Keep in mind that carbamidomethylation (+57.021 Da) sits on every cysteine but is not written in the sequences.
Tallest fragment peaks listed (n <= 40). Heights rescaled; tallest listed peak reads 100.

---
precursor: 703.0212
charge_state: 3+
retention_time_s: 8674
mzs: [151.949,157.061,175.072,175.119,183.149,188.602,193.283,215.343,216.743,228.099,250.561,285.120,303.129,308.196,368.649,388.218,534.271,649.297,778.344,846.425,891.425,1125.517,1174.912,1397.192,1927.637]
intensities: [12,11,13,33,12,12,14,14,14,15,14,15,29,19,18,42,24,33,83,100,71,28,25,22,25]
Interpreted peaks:
  175.119 y1 +R
  534.271 y4 +LMD
  649.297 y5 +D
  778.344 y6 +E
  891.425 y7 +L
  1125.517 y9 +SF
  846.425 y15++
  175.072 b2 +SS
  303.129 b4 +AG
  157.061 b2-H2O
  228.099 b3-H2O
  285.120 b4-H2O
  308.196 int(LPP)
Call: SSAGLPPLSATSFLEDLMDR 90%
Modifications: none; Theoretical neutral mass: 2106.0303 Da; Mass error: +5.4 ppm; Matched intensity: 68%; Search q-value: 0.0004; Protein match: Metal cation symporter ZIP14 (Slc39a14, Q75N73); Organism: Mus musculus; Precursor neutral mass: 2106.042 Da; Order not fixed by the main ion series: A3-G4, P6-T11, S12-F13, L17-D19

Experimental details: Sampled organism(s): Mus musculus. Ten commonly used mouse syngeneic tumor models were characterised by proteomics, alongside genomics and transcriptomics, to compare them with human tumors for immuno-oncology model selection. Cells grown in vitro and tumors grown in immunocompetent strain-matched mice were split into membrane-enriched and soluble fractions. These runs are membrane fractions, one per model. The sample: strain: A20; tumor type: B cell lymphoma; extract: membrane-enriched fraction. Enzymatic digestion was performed using trypsin. Fragmentation by HCD; spectra measured on Q Exactive.